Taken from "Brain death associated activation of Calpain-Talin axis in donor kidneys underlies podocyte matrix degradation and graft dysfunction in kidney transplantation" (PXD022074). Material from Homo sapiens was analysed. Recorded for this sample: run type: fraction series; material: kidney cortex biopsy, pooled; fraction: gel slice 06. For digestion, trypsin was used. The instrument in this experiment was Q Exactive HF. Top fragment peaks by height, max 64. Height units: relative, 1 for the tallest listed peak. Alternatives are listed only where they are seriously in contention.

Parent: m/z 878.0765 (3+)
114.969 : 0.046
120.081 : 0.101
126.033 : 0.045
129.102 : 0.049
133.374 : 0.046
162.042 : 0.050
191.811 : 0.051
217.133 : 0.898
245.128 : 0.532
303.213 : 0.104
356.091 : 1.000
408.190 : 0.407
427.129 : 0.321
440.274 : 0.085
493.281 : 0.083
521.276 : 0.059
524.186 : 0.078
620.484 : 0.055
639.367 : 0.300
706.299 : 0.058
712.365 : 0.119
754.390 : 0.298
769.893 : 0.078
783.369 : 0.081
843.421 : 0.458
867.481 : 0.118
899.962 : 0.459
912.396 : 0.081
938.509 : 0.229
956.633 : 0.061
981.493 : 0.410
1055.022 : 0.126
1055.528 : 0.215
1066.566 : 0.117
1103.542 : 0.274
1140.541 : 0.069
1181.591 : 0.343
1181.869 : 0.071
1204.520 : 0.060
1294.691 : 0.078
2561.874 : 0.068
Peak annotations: 303.21 (y(2)), 440.27 (y(3)), 639.37 (y(5)), 754.39 (y(6)), 867.48 (y(7)), 938.51 (y(8)), 1066.57 (y(9)), 1181.59 (y(10)), 1294.69 (y(11)), 712.37 (y(12)++), 769.89 (y(13)++), 843.42 (y(14)++), 899.96 (y(15)++), 981.49 (y(16)++), 1055.02 (y(17)++), 1103.54 (y(18)++), 356.09 (b(3)), 427.13 (b(4)), 524.19 (b(5)), 129.10 (y(1)-H2O), 217.13 (internal PF-CO), 245.13 (internal PF), 408.19 (internal PFY), 521.28 (internal PFYL), 783.37 (internal PFYLFD), 120.08 (imm. F), 1055.53 (y(17)++ 13C)
Assignment: C[+39.9949]DPAPFYLFDEIDQALDAQHRK
Certainty: moderate
Close rivals: nothing close
Observed mass: 2631.208 Da